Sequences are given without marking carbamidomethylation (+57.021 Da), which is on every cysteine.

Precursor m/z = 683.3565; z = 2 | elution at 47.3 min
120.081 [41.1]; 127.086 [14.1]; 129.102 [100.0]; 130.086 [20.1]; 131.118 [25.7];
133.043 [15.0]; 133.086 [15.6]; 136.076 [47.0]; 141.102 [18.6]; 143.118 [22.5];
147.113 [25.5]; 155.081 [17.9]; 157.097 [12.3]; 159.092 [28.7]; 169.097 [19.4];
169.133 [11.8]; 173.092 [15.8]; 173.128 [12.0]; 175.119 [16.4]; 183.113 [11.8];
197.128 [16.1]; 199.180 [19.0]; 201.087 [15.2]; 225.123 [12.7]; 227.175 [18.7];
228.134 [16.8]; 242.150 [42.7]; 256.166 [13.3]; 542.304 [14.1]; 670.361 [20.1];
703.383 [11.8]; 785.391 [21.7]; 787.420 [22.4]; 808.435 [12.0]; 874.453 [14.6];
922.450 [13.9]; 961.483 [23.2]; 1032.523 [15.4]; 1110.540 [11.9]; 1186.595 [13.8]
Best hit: GVVACAALFWSGK - 90%
Chemical formula: C63H96N16O16S
Mass error: +5.4 ppm
Matched intensity: 33%
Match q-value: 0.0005
Order taken from the database: G1-V2, A4-A6, A7-G12
Fragment ions:
120.081 [41.1] = imm F; 127.086 [14.1] = unassigned; 129.102 [100.0] = a2; 130.086 [20.1] = y1-NH3; 131.118 [25.7] = unassigned;
133.043 [15.0] = imm C(cam); 133.086 [15.6] = unassigned; 136.076 [47.0] = unassigned; 141.102 [18.6] = unassigned; 143.118 [22.5] = unassigned;
147.113 [25.5] = y1; 155.081 [17.9] = unassigned; 157.097 [12.3] = b2; 159.092 [28.7] = imm W; 169.097 [19.4] = unassigned;
169.133 [11.8] = unassigned; 173.092 [15.8] = unassigned; 173.128 [12.0] = unassigned; 175.119 [16.4] = unassigned; 183.113 [11.8] = unassigned;
197.128 [16.1] = unassigned; 199.180 [19.0] = unassigned; 201.087 [15.2] = unassigned; 225.123 [12.7] = unassigned; 227.175 [18.7] = unassigned;
228.134 [16.8] = unassigned; 242.150 [42.7] = unassigned; 256.166 [13.3] = b3; 542.304 [14.1] = unassigned; 670.361 [20.1] = unassigned;
703.383 [11.8] = unassigned; 785.391 [21.7] = unassigned; 787.420 [22.4] = unassigned; 808.435 [12.0] = y7; 874.453 [14.6] = unassigned;
922.450 [13.9] = unassigned; 961.483 [23.2] = unassigned; 1032.523 [15.4] = unassigned; 1110.540 [11.9] = y10; 1186.595 [13.8] = unassigned

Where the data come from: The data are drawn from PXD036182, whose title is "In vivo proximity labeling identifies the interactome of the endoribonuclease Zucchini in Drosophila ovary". Sample: Drosophila melanogaster. Conditions of this sample: material: ovary; genotype: transgenic Zucchini-TurboID; treatment: bait: Zucchini-TurboID; extract: streptavidin-enriched biotinylated peptides. Proteins were cut into peptides with trypsin. Mass spectrometer: Orbitrap Eclipse. Fragmentation method: HCD.